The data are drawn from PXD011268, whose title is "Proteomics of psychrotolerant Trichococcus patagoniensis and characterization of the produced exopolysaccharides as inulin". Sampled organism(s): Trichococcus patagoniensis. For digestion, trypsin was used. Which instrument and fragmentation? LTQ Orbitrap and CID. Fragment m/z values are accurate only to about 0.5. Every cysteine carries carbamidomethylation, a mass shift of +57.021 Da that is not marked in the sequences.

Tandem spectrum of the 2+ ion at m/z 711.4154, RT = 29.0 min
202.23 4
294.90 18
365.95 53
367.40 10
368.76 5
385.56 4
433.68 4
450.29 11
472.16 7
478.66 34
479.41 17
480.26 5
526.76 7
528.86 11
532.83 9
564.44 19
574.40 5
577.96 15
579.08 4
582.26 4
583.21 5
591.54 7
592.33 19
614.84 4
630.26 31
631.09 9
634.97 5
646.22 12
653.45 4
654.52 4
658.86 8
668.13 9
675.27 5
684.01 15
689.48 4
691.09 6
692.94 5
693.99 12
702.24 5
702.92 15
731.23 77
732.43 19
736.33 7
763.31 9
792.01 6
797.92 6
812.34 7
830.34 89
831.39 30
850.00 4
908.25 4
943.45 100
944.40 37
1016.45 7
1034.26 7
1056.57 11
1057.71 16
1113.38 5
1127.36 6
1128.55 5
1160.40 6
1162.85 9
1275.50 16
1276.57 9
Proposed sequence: MYAIIVTGGKQLK
Assignment confidence: 99%
Formula: C65H112N16O17S
Monoisotopic mass: 1420.8112 Da
Share of listed intensity explained: 62%
Source protein: Large ribosomal subunit protein bL21 (rplU, A0A2T5IR67)
Organism: Trichococcus patagoniensis
Order taken from the database: G8-K10, Q11-L12
Explained peaks:
y9	943.45
y8	830.34
y7	731.23
b3	365.95
y9 isotope	944.40
y6	630.26
y11++	564.44
b5	592.33
y7 isotope	732.43
b2	294.90
b12	1275.50
y12++	646.22
y10++	528.86
y10	1056.57
y6 isotope	631.09
b12 isotope	1276.57
y8-H2O	812.34
y9++	472.16
b10-H2O	1016.45
b10	1034.26
b6	691.09
prec-H2O++	702.24